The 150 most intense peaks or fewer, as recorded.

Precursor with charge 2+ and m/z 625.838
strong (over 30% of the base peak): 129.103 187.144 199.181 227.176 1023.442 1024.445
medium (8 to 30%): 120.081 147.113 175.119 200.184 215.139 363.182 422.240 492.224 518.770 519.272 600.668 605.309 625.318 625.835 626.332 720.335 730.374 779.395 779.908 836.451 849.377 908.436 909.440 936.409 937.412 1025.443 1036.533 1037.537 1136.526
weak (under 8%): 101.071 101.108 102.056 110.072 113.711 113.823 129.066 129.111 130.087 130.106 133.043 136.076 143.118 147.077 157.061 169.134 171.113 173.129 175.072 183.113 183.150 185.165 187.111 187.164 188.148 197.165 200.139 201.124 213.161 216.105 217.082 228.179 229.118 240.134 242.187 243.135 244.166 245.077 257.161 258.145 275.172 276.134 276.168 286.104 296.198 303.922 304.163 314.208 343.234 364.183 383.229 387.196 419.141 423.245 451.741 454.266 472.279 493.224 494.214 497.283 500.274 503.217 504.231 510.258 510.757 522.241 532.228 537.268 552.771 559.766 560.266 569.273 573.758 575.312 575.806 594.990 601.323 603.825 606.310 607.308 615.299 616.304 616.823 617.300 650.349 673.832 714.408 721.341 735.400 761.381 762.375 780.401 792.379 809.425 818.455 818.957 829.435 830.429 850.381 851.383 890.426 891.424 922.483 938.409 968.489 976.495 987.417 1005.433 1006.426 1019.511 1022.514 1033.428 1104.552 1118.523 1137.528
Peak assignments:
* 147.113 = y1
* 650.349 = y5
* 779.395 = y6
* 908.436 = y7
* 343.234 = b3
* 472.279 = b4
* 601.323 = b5
* 730.374 = b6
* 1104.552 = b9
* 129.103 = y1-H2O
* 130.087 = y1-NH3
* 761.381 = y6-H2O
* 762.375 = y6-NH3
* 890.426 = y7-H2O
* 454.266 = b4-H2O
* 101.108 = a1
* 102.056 = E immonium
* 120.081 = F immonium
* 130.106 = y1-H2O M+1
* 780.401 = y6 M+1
* 891.424 = y7-H2O M+1
* 909.440 = y7 M+1
Proposed peptide: KTLEEEFARK
P(correct): 90%
Formula: C55H91N15O18
Explained intensity: 16%
Backbone bonds with an ion: 5 of 9
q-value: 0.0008
Protein: STE20-like serine/threonine-protein kinase (Slk, O54988)
Location: 1185-1194
Probable co-eluting peptide: LLSSEDIEGMR (2+, m/z 625.31): y1 175.119, b2 227.176, b3 314.208, y3 363.182, y4 492.224, y5 605.309, y6 720.335, y7 849.377, y8 936.409, y9 1023.442, y10 1136.526

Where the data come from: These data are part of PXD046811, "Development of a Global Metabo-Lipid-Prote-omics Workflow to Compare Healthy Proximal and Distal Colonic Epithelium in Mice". Organism of origin: Mus musculus. For digestion, trypsin was used. Fragmentation: HCD; instrument: Q Exactive HF-X.